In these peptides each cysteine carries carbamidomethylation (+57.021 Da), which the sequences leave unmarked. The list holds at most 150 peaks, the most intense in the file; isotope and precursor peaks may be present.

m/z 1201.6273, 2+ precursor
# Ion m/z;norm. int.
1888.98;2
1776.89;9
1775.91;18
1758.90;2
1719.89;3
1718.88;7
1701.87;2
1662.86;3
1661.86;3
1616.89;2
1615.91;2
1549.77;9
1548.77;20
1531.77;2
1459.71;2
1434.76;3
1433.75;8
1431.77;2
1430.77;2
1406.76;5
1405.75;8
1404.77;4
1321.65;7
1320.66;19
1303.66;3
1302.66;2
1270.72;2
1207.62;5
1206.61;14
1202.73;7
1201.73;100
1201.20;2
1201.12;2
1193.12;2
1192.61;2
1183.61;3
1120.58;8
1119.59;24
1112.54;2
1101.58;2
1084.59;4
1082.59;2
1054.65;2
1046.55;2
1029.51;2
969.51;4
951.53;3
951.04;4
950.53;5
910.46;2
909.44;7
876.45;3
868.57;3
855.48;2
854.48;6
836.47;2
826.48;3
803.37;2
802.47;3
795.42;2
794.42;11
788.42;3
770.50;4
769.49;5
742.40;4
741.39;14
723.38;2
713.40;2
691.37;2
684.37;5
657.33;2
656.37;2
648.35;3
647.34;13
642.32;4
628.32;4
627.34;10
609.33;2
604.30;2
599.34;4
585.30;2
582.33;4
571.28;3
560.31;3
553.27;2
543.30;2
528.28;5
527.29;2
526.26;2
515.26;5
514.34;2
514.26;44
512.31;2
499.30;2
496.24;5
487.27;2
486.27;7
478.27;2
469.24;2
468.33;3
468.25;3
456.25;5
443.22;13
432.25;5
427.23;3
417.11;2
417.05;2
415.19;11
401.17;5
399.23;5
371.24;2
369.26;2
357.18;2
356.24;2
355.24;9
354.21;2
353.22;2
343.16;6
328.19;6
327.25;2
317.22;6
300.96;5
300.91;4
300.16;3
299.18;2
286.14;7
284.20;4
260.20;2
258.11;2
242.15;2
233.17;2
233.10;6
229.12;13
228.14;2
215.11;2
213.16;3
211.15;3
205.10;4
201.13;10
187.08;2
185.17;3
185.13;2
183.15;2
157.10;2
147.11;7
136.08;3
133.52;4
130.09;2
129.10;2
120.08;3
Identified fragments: [(147.11, "y1"), (260.20, "y2"), (317.22, "y3"), (432.25, "y4"), (560.31, "y5"), (647.34, "y6"), (794.42, "y7"), (909.44, "y8"), (1119.59, "y10"), (1206.61, "y11"), (1320.66, "y12"), (1433.75, "y13"), (1548.77, "y14"), (1661.86, "y15"), (1718.88, "y16"), (1775.91, "y17"), (1888.98, "y18"), (229.12, "b2"), (328.19, "b3"), (443.22, "b4"), (514.26, "b5"), (627.34, "b6"), (684.37, "b7"), (741.39, "b8"), (854.48, "b9"), (969.51, "b10"), (1082.59, "b11"), (129.10, "y1-H2O"), (130.09, "y1-NH3"), (1101.58, "y10-H2O"), (1302.66, "y12-H2O"), (1701.87, "y16-NH3"), (1758.90, "y17-NH3"), (1029.51, "y20-NH3++"), (496.24, "b5-H2O"), (609.33, "b6-H2O"), (723.38, "b8-H2O"), (836.47, "b9-H2O"), (201.13, "a2"), (656.37, "a7"), (713.40, "a8"), (826.48, "a9"), (1192.61, "precursor-H2O++"), (183.15, "internal-PL-CO"), (185.13, "internal-AI"), (185.17, "internal-IV-CO"), (187.08, "internal-DA"), (211.15, "internal-PL"), (213.16, "internal-IV"), (215.11, "internal-VD"), (228.14, "internal-IN"), (242.15, "internal-AIG"), (286.14, "internal-VDA"), (299.18, "internal-AIGG"), (300.16, "internal-DAI"), (343.16, "internal-DIN"), (357.18, "internal-DAIG"), (399.23, "internal-IVDA"), (456.25, "internal-IDIN"), (120.08, "Imm-F"), (515.26, "b5 isotope"), (648.35, "y6 isotope"), (795.42, "y7 isotope"), (855.48, "b9 isotope"), (1120.58, "y10 isotope"), (1193.12, "precursor-H2O++ isotope"), (1207.62, "y11 isotope"), (1321.65, "y12 isotope"), (1434.76, "y13 isotope"), (1549.77, "y14 isotope"), (1662.86, "y15 isotope"), (1719.89, "y16 isotope")]
Likeliest peptide: DIVDAIGGIDINSPLDFSQDGIK
Conf.: secure
Other contenders: none close
Modifications: none
Molecular formula: C105H168N26O38
Calculated monoisotopic mass: 2401.2013 Da
Error: +16.1 ppm
Explained intensity: 55%
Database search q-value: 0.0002
Protein: LCP family protein (RAK27_08150, A0AAW9K4K3)
Neutral mass: 2401.240 Da

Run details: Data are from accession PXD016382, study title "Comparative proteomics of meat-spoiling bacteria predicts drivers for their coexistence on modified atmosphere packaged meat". Peptides were generated by digestion with trypsin. Precursors were fragmented using HCD; instrument: Q Exactive HF-X.